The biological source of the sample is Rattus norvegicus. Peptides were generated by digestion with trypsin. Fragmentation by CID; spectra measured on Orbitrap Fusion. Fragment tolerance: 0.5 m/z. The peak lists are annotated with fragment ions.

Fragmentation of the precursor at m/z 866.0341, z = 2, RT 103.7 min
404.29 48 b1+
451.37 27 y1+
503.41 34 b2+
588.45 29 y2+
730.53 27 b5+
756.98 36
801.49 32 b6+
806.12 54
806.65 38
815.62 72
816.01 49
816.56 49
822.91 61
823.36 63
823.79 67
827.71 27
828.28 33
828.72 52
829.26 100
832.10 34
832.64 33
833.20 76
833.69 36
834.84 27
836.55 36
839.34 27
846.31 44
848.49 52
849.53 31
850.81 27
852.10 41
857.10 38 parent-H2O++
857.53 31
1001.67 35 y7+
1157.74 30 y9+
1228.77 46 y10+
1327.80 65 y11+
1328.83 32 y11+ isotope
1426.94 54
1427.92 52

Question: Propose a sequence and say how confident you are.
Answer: [iTRAQ8plex]-VVAGVASALAHK[iTRAQ8plex] (prob. 99%)

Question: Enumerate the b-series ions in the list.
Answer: b1, b2, b5 and b6.

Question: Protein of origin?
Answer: Hemoglobin subunit beta-2 (P11517), residues 134 to 145; the same sequence is also encoded elsewhere (other genes: 4).